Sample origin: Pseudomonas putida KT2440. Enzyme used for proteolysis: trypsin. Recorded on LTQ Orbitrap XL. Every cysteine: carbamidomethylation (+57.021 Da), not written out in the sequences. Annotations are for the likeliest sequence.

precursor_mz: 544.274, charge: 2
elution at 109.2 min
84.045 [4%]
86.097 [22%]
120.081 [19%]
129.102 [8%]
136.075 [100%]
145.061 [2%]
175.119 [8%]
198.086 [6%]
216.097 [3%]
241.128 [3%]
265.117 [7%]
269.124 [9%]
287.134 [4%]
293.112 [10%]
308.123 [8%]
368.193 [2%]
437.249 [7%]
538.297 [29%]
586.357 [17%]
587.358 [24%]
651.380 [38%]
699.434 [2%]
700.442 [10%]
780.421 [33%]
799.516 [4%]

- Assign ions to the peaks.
    175.119 y1
  437.249 y3
  538.297 y4
  651.380 y5
  780.421 y6
  145.061 b2
  308.123 b3
  265.117 TY internal
  293.112 YE internal
  84.045 E-18 immonium
  86.097 L/I immonium
  136.075 Y immonium

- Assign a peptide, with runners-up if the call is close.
  SGYELTYVR
Confidence in the match: 99%
Another precursor seems to contribute: GGTAVIPGLATK [z=2] - b3 216.097, b4 287.134, y6 586.357, y7 699.434